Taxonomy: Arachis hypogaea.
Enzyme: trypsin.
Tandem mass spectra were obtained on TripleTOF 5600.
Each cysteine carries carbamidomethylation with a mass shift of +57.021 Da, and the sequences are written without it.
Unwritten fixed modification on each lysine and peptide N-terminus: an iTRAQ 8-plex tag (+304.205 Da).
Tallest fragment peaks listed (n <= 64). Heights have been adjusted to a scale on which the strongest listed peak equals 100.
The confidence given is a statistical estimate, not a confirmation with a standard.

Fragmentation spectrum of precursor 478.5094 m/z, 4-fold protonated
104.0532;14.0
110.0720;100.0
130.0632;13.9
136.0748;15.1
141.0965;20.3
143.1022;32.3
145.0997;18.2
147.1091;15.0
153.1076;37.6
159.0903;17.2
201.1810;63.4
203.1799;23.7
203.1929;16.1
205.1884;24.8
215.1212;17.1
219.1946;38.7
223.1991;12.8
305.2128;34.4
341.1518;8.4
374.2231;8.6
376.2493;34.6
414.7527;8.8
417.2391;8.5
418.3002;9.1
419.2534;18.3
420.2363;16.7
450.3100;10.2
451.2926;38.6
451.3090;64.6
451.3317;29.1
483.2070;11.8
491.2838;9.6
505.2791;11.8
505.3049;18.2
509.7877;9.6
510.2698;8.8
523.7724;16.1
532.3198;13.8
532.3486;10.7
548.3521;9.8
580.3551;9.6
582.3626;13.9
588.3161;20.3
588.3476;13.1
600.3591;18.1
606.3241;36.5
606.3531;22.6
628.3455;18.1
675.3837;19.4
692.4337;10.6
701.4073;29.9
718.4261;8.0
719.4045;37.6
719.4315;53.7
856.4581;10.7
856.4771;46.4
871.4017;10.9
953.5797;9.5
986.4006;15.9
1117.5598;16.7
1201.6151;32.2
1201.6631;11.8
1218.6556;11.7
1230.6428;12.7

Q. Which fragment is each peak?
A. 451.31 [y1 +K], 582.36 [y2 +M], 376.25 [b1 +A], 505.30 [b2 +E], 606.35 [b3 +T], 719.43 [b4 +L], 856.48 [b5 +H], 1201.62 [b8 +VMD], 588.32 [b3-18], 701.41 [b4-18], 483.21 [int HVMD], 104.05 [imm. M], 110.07 [imm. H], 305.21 [intact tag]

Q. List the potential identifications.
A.
* AETLHVMDQMK - very strong, 99%

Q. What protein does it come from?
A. alanine--glyoxylate transaminase (Ahy_B02g061478, A0A445AL94), residues 425 to 435.

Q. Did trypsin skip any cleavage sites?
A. There are none.